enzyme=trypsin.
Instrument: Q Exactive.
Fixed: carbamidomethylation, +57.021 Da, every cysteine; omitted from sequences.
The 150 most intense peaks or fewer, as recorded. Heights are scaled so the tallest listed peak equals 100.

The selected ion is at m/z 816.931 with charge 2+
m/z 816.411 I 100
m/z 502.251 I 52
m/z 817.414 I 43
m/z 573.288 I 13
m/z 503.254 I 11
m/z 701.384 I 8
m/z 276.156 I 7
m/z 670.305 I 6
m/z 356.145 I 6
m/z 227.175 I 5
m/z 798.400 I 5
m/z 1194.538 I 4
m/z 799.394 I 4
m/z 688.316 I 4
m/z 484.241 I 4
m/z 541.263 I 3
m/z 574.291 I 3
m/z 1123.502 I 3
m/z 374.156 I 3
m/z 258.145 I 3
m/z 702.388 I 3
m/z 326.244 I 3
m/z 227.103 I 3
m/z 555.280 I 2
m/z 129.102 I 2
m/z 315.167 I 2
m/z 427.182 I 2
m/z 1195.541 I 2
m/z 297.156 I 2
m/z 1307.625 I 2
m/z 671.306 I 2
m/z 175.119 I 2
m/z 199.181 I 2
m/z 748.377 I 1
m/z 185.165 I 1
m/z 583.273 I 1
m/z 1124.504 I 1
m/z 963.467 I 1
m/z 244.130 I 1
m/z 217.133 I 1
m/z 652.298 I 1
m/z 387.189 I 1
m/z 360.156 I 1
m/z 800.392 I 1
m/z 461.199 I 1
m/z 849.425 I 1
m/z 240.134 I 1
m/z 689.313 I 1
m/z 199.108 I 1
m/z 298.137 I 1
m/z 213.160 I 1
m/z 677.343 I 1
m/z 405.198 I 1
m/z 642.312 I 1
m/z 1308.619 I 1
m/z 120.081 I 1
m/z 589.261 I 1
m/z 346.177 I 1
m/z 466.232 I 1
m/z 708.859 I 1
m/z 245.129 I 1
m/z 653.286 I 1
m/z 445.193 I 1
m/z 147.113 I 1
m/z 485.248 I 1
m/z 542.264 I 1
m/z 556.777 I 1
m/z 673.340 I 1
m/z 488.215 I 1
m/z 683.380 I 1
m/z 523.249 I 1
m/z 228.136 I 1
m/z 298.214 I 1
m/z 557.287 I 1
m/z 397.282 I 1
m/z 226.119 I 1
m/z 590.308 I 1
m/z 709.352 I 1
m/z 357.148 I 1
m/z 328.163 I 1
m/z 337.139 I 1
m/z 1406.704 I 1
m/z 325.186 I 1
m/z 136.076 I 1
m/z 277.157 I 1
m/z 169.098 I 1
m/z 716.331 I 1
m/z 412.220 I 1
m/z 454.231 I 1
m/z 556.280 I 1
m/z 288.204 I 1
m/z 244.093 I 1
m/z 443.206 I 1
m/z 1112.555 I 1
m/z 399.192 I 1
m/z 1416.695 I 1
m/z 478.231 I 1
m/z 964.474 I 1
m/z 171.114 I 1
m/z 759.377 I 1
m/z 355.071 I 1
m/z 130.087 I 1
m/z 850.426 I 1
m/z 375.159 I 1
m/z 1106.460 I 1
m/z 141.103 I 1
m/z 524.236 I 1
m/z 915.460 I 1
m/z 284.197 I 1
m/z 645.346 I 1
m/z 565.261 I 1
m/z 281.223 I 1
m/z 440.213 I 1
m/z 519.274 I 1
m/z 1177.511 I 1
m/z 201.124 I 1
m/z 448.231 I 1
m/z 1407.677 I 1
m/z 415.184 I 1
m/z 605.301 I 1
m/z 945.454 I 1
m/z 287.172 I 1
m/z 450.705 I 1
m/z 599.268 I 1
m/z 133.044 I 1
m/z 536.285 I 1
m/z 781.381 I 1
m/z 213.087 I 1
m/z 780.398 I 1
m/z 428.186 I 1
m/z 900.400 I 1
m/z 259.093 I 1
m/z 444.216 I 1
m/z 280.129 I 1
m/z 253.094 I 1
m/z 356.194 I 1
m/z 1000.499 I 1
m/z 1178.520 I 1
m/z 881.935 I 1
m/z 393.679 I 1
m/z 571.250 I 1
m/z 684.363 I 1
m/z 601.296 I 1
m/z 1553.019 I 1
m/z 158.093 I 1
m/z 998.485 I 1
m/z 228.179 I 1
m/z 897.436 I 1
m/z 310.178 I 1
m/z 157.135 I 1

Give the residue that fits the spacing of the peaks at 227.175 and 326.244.
Peak-to-peak difference 99.069; matches valine (V), residue mass 99.068.

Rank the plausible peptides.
{"LLVIACNTASAACLR": "99%"}

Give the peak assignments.
Imm-C(cam) (133.04) | y_1-NH3 (158.09) | y_1 (175.12) | internal-LV-CO (185.17) | a_2 (199.18) | internal-LV (213.16) | b_2 (227.18) | b_2 13C (228.18) | internal-VIA (284.20) | y_2 (288.20) | b_3 (326.24) | internal-LVIA (397.28) | y_3 (448.23) | y_4 (519.27) | y_5-NH3 (573.29) | y_5-NH3 13C (574.29) | y_11-NH3²⁺ (589.26) | y_5 (590.31) | y_6 (677.34) | y_7 (748.38) | y_8 (849.43) | y_8 13C (850.43) | y_9-H2O (945.45) | y_9 (963.47) | y_9 13C (964.47) | y_10 (1123.50) | y_10 13C (1124.50) | y_11-NH3 (1177.51) | y_11-NH3 13C (1178.52) | y_11 (1194.54) | y_11 13C (1195.54) | y_12 (1307.63) | y_12 13C (1308.62)

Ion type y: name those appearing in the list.
y1, y2, y3, y4, y5, y6, y7, y8, y9, y10, y11 and y12.

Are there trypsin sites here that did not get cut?
No missed sites.

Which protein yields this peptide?
Glutamate racemase (murI, Q0RQL3), residues 68 to 82.